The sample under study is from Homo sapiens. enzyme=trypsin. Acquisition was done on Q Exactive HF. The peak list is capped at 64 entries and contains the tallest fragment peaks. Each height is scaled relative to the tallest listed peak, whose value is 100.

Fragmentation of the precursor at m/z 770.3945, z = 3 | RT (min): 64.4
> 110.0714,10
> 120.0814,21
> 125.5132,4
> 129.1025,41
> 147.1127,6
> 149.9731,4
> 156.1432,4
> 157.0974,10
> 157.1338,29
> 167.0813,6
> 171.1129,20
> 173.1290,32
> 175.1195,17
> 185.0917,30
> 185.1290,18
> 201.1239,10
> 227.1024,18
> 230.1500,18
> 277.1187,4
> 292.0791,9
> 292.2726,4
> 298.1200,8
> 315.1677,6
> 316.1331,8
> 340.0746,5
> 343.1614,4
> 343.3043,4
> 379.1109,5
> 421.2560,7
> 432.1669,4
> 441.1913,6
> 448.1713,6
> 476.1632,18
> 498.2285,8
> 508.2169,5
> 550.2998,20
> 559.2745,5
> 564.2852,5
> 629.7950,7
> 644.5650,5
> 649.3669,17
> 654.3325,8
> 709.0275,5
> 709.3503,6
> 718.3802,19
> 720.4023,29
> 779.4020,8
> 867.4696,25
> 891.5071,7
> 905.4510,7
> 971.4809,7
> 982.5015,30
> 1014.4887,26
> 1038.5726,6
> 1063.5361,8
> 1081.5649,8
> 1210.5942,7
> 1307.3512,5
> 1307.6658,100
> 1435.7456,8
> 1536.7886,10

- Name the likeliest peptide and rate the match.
  #1 IAPSMC[Carbamidomethyl]ITKPEVDFAVEVFR - 0.99

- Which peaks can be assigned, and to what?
    120.0814 imm F
  157.0974 PS-28 internal
  157.1338 a2
  167.0813 PS-18 internal
  171.1129 AV internal
  175.1195 y1
  185.0917 PS internal
  185.1290 b2
  227.1024 PE internal
  230.1500 TK internal
  292.0791 MC[Carbamidomethyl] internal
  298.1200 PSM-18 internal
  316.1331 PSM internal
  379.1109 SMC[Carbamidomethyl] internal
  421.2560 y3
  476.1632 PSMC[Carbamidomethyl] internal
  550.2998 y4
  649.3669 y5
  654.3325 y11(2+)
  718.3802 y12(2+)
  720.4023 y6
  867.4696 y7
  905.4510 y15(2+)
  982.5015 y8
  1014.4887 y17(2+)
  1063.5361 y9-18
  1081.5649 y9
  1210.5942 y10
  1307.6658 y11
  1435.7456 y12
  1536.7886 y13

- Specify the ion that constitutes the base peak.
  At m/z 1307.6658 the ion is y11, which denotes the last 11 residues (PEVDFAVEVFR), charge 1+.

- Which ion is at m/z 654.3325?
  The m/z 654.3325 peak is y11(2+), meaning the last 11 residues (PEVDFAVEVFR), charge 2+.

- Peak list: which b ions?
  b2.